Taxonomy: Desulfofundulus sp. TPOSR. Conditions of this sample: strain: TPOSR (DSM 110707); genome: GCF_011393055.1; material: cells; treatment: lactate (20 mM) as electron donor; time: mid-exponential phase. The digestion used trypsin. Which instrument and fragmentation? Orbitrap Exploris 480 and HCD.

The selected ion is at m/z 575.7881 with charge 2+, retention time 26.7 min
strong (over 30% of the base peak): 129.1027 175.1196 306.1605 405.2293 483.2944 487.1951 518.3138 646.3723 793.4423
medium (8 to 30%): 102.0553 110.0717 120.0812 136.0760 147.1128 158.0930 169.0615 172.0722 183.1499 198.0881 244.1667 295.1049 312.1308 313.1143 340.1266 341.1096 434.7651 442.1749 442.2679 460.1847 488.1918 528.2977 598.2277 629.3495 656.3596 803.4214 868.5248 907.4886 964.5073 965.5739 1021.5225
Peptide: EGGNFQLVMR
Chance of being right: 0.99
Modifications: none; Molecular formula: C49H79N15O15S; Precursor mass error: +1.4 ppm; Backbone bonds with an ion: 9 of 9; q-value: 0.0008; Protein match: UPF0251 protein SAMN02745219_01049 (SAMN02745219_01049, A0A1M6DY21); Position in protein: 90-99; Cleavage: one end was not made by the enzyme; Residues the ladder does not order: none
Peak labels: a1 102.0553, F immonium 120.0812, y1-NH3 158.0930, b2-H2O 169.0615, internal-GN 172.0722, y1 175.1196, y2 306.1605, b4-H2O 340.1266, b4-NH3 341.1096, y3 405.2293, b5-H2O 487.1951, y4 518.3138, y5-NH3 629.3495, y5 646.3723, y6 793.4423, y7 907.4886, y8 964.5073, y9 1021.5225